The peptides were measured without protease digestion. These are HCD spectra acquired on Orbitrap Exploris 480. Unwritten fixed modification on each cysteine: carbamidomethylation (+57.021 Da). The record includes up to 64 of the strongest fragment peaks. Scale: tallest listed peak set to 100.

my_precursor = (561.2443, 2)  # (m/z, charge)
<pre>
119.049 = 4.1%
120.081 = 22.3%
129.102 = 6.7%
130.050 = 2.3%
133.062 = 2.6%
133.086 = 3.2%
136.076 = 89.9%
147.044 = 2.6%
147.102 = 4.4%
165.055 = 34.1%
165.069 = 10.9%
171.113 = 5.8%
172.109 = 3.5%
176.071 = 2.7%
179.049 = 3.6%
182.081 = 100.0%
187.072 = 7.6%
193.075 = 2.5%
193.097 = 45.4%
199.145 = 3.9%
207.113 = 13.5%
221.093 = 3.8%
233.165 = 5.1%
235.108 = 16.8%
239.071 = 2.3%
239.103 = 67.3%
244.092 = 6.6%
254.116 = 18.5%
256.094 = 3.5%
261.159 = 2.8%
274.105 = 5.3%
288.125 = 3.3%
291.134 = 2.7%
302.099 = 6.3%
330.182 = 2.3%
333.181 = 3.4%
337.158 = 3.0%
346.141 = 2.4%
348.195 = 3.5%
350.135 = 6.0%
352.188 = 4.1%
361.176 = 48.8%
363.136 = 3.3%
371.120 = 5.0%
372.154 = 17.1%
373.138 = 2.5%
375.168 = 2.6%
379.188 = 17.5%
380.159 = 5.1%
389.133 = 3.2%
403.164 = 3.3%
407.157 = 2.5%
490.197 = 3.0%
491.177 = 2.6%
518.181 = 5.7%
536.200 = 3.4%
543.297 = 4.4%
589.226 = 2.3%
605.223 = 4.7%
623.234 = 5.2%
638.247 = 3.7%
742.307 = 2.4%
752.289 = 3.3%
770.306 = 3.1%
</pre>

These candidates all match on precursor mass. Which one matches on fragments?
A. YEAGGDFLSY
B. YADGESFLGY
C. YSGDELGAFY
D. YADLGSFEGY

Candidate B: YADGESFLGY.

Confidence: 0.99
Ion assignments: 120.081 F immonium | 136.076 Y immonium | 171.113 LG internal | 182.081 y1 | 187.072 AD internal | 207.113 a2 | 221.093 y2-18 | 233.165 FL-28 internal | 235.108 b2 | 239.103 y2 | 244.092 ADG internal | 256.094 GES-18 internal | 261.159 FL internal | 274.105 GES internal | 302.099 DGE internal | 330.182 SFL-18 internal | 348.195 SFL internal | 350.135 b3 | 352.188 y3 | 373.138 ADGE internal | 389.133 DGES internal | 407.157 b4 | 536.200 b5 | 605.223 b6-18 | 623.234 b6 | 742.307 a7 | 752.289 b7-18 | 770.306 b7